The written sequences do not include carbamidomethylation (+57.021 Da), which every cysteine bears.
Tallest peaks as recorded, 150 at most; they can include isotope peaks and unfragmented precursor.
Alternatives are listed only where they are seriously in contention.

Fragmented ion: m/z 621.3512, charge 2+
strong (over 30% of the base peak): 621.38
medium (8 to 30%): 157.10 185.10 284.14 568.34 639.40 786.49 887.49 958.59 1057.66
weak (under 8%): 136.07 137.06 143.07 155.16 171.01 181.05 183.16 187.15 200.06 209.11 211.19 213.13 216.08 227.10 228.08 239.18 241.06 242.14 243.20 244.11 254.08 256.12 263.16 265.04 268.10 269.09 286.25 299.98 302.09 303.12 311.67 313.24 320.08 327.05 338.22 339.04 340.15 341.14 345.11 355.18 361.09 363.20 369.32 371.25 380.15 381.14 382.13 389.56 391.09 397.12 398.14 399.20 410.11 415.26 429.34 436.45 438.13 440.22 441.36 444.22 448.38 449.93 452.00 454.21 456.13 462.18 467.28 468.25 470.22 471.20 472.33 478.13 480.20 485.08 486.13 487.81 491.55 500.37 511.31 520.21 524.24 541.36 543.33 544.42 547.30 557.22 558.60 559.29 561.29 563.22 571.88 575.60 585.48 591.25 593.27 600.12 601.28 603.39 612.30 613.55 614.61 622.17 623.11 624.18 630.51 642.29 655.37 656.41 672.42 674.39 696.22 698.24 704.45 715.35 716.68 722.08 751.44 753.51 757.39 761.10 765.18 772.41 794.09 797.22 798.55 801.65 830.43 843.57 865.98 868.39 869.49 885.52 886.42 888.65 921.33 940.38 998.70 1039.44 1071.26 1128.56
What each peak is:
155.16  y(1) +K(+8)
398.14  y(3) +EN
511.31  y(4) +I
568.34  y(5) +G
639.40  y(6) +A
786.49  y(7) +F
887.49  y(8) +T
958.59  y(9) +A
1057.66  y(10) +V
1128.56  y(11) +A
185.10  b(2) +LA
284.14  b(3) +V
355.18  b(4) +A
456.13  b(5) +T
603.39  b(6) +F
674.39  b(7) +A
137.06  y(1)-H2O
656.41  b(7)-H2O
157.10  a(2)
256.12  a(3)
612.30  p-H2O 2+
399.20  y(3) isotope
888.65  y(8) isotope
Hits: {"LAVATFAGIENK(+8)": "99%"}
Modifications: a heavy SILAC label on K12
Formula: C50[13C]6H92N12[15N]2O17
Mass error: -2.3 ppm
Bond coverage: 10 of 11
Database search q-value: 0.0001
Species: Homo sapiens

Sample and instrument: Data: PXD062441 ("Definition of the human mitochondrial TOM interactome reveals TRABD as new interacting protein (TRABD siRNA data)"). The sample comes from Homo sapiens. Sample conditions: strain: HEK293 Flp-In T-REx; material: whole cell lysate; medium: SILAC DMEM high glucose with 10% dialyzed FBS; time: 72 h after siRNA transfection; silac mix: TRABD siRNA versus non-targeting siRNA. The peptides come from proteins digested with trypsin. Measured on Orbitrap Ascend (HCD). The fragment scans are low resolution (about ±0.5 m/z).